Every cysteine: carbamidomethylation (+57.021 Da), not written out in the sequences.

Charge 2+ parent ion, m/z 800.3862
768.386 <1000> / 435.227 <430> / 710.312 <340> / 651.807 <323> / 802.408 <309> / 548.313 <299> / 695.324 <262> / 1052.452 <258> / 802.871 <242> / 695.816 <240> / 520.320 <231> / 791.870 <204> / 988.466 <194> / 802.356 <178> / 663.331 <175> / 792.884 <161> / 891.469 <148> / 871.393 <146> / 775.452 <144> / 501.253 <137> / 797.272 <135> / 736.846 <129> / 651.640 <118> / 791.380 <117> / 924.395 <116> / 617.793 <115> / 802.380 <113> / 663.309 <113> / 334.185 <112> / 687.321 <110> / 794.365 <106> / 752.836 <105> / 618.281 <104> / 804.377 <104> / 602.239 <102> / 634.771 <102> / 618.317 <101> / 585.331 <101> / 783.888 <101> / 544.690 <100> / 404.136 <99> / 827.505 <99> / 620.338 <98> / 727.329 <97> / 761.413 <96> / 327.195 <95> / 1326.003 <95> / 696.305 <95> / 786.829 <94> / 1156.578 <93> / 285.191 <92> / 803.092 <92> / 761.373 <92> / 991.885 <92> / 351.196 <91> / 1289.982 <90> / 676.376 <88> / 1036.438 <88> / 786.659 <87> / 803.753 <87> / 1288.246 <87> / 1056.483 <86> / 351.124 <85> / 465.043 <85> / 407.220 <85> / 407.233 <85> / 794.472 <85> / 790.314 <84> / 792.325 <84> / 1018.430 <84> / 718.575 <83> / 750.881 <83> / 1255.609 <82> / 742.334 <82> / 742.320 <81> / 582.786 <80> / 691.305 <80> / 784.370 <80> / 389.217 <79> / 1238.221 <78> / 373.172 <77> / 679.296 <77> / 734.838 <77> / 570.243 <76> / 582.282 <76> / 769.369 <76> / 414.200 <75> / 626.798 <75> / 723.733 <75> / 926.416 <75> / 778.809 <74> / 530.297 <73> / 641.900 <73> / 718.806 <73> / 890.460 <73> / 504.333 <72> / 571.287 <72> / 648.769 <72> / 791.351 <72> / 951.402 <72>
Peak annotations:
710.312 → y7
924.395 → y9 +VD
1052.452 → y10 +Q
651.807 → y12²⁺ +HL
695.324 → y13²⁺ +S
435.227 → b4
548.313 → b5 +L
676.376 → b6 +Q
775.452 → b7 +V
890.460 → b8 +D
626.798 → b12²⁺
727.329 → b14²⁺ +SN
988.466 → y10-CH4SO
530.297 → b5-H2O
617.793 → b12-H2O²⁺
618.281 → b12-NH3²⁺
407.233 → a4
520.320 → a5
768.386 → parent-CH4SO²⁺
791.380 → parent-H2O²⁺
791.870 → parent-NH3²⁺
ID: PLSHLQVDGGM[+15.9949]TSNK
ID confidence: firm, 99%
Formula: C66H110N20O24S; Theoretical neutral mass: 1598.7723 Da; Precursor mass error: -9.0 ppm; Explained intensity: 37%; Bond coverage: 9 of 14; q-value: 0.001; Termini: one end was not made by the enzyme; Order not shown by the fragments: P1-L2, G9-T12, S13-N14

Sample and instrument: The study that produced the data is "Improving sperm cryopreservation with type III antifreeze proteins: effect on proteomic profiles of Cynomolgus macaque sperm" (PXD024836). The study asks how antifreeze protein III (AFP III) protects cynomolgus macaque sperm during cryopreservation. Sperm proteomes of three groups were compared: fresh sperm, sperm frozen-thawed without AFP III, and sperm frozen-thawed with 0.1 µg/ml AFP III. Sample conditions: organism: Macaca fascicularis; material: sperm. Protease for the digest: trypsin. Instrument = timsTOF Pro.